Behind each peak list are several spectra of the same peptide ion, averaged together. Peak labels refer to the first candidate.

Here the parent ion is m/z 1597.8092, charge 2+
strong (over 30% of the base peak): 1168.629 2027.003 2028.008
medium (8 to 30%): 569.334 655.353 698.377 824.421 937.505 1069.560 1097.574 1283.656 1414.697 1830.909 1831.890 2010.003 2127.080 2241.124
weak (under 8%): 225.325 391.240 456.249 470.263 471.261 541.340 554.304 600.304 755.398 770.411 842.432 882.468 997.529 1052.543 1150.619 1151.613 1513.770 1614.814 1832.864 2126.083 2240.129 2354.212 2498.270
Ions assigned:
391.240: y3 +MLK
554.304: y4 +Y
655.353: y5 +T
1097.574: y9
1283.656: y10 +W
1414.697: y11 +M
1513.770: y12 +V
1614.814: y13 +T
2027.003: y17
2126.083: y18 +V
2240.129: y19 +N
456.249: b5
569.334: b6 +L
698.377: b7 +E
755.398: b8 +G
842.432: b9 +S
1069.560: b11 +LN
1168.629: b12 +V
2010.003: y17-NH3
824.421: b9-H2O
937.505: b10-H2O
1052.543: b11-NH3
1150.619: b12-H2O
1151.613: b12-NH3
541.340: a6
2028.008: y17+i
2127.080: y18+i
2241.124: y19+i
Possible identities: {"AVVEGLEGSLNVPVSETVMWTNNITYMLK": "very strong"}
Modifications: none | Molecular formula: C142H228N34O45S2 | Monoisotopic mass: 3193.6039 Da | Matched intensity: 85% | Bonds covered: 16 of 28 | Protein match: Ferrienterobactin receptor (fepA, P05825) | Species: Escherichia coli

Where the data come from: The sample was obtained from Escherichia coli. Spectra were acquired by HCD fragmentation.